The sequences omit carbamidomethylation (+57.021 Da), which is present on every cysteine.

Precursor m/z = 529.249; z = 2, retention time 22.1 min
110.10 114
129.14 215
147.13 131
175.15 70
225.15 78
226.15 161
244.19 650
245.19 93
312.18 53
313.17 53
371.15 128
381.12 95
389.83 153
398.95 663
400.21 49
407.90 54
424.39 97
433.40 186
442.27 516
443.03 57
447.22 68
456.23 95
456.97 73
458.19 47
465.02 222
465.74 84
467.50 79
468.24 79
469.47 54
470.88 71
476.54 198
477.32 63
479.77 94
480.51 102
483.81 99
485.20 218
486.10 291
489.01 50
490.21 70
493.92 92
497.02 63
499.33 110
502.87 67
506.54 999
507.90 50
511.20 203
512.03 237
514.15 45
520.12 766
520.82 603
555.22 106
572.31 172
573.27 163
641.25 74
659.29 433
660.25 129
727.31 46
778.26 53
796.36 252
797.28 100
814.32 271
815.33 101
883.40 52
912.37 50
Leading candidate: SSSHSSPGSPK
Certainty: high
PTMs: none | Calculated mass: 1056.4836 Da | Bonds covered: 8 of 10 | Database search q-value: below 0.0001 | Order not shown by the fragments: P7-G8
Fragment annotation:
520.12: p-18(2+)
398.95: y_8(2+) or b_4
244.19: y_2
442.27: y_9(2+)
659.29: y_7
486.10: b_5
814.32: b_9
796.36: y_8
485.20: y_5
129.14: y_1-18
572.31: y_6
226.15: y_2-18
389.83: y_8-18(2+)
147.13: y_1
660.25: y_7 iso1
371.15: a_4 or y_4-17
110.10: imm. H
555.22: b_6-18 or y_6-17
815.33: b_9 iso1
797.28: y_8 iso1
456.23: b_10(2+)
381.12: b_4-18
641.25: y_7-18
175.15: b_2
778.26: y_8-18
727.31: b_8

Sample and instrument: Protease: trypsin. Ion dissociation was performed by HCD. Low-resolution MS/MS; allow 0.5 m/z on fragment masses.